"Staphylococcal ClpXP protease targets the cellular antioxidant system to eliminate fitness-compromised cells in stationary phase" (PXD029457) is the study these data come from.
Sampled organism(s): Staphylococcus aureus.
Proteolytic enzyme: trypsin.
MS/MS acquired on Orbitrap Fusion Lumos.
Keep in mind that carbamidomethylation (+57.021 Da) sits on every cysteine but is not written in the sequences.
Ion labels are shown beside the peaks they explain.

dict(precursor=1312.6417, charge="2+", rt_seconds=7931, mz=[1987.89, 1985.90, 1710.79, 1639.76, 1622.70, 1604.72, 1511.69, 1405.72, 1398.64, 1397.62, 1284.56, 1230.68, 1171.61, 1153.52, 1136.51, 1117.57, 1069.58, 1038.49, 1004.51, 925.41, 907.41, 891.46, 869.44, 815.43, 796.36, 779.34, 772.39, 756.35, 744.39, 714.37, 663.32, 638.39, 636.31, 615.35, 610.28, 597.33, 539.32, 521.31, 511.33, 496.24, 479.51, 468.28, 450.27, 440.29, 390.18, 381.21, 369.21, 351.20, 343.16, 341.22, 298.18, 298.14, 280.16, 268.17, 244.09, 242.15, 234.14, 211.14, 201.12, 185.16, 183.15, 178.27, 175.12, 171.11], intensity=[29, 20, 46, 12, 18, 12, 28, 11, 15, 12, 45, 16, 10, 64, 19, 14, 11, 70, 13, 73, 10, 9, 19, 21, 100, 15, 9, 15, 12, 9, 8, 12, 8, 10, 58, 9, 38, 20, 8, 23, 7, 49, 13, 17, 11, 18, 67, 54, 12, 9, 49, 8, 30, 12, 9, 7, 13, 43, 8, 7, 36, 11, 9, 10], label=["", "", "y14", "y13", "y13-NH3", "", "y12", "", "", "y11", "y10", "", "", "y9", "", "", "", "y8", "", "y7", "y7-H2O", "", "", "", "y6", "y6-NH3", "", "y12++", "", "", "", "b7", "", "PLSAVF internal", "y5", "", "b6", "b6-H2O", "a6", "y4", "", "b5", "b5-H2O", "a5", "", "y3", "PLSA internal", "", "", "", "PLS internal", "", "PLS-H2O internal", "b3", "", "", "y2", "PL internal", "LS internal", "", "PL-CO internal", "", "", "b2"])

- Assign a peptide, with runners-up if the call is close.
  AVPLSAVFEAQNLMDLEWNDFSK (confidence 99%)

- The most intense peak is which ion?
  The signal at m/z 796.36 corresponds to y6, namely the last 6 residues (WNDFSK), charge 1+.